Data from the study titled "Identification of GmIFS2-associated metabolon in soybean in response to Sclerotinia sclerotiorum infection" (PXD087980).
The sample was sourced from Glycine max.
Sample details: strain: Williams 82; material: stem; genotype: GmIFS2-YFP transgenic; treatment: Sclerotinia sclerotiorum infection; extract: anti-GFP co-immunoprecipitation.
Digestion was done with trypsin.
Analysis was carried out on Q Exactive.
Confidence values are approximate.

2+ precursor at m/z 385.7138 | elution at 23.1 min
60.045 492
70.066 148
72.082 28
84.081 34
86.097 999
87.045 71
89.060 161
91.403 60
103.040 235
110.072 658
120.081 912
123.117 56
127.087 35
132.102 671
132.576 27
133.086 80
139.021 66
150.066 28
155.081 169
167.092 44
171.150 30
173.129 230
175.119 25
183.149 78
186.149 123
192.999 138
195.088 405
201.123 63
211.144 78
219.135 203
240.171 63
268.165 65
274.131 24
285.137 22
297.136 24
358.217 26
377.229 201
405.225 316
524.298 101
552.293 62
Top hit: HGPLFSL [0.90]
PTMs: none
Calculated monoisotopic mass: 769.4123 Da
Precursor error: +1.0 ppm
Backbone bonds with an ion: 4 of 6
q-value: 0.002
Termini: one end was not made by the enzyme
Fragment matches:
86.097 → L/I immonium
120.081 → F immonium
132.102 → y1
110.072 → H immonium
60.045 → S immonium
195.088 → b2
405.225 → b4
219.135 → y2
377.229 → a4
155.081 → int. GP
70.066 → P immonium
524.298 → a5
183.149 → int. PL-CO
211.144 → int. PL
268.165 → int. GPL
201.123 → y2-H2O
552.293 → b5
167.092 → a2
127.087 → int. GP-CO
274.131 → b3-H2O